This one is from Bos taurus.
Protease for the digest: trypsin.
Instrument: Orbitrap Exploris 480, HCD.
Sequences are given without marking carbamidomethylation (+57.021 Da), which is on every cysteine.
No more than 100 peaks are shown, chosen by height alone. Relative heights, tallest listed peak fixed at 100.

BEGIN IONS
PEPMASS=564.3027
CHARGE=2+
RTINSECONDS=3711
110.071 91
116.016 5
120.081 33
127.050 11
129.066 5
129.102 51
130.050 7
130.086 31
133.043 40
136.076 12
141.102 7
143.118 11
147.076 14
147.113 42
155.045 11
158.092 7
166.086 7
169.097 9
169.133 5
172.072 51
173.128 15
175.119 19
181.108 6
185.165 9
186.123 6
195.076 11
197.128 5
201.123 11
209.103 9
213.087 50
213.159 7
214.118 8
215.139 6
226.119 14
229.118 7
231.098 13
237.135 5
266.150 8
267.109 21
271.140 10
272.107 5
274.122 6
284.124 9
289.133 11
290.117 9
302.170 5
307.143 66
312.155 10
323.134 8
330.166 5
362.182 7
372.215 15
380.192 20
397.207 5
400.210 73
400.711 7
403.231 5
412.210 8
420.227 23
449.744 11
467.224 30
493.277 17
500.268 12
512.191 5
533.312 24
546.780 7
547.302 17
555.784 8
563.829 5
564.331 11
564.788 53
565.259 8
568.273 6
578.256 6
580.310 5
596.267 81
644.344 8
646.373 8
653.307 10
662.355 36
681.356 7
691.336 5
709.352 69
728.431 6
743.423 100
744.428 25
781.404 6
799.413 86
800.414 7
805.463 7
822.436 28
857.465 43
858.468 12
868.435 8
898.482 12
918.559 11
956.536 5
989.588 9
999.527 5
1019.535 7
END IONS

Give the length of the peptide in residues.
The peptide is 10 residues long.

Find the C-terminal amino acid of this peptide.
The residue is arginine (R).

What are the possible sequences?
GNVNPVCIVR - very high

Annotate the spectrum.
* 743.42 = y6
* 172.07 = b2
* 857.47 = y7
* 133.04 = Imm-C(cam)
* 744.43 = y6 isotope
* 175.12 = y1
* 547.30 = y4
* 372.22 = y6 2+
* 858.47 = y7 isotope
* 155.05 = b2-NH3
* 271.14 = b3
* 555.78 = precursor-NH3 2+
* 646.37 = y5
* 158.09 = y1-NH3
* 956.54 = y8

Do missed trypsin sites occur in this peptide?
No missed sites.

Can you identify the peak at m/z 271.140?
m/z 271.140, ion b3, the first 3 residues (GNV), charge 1+.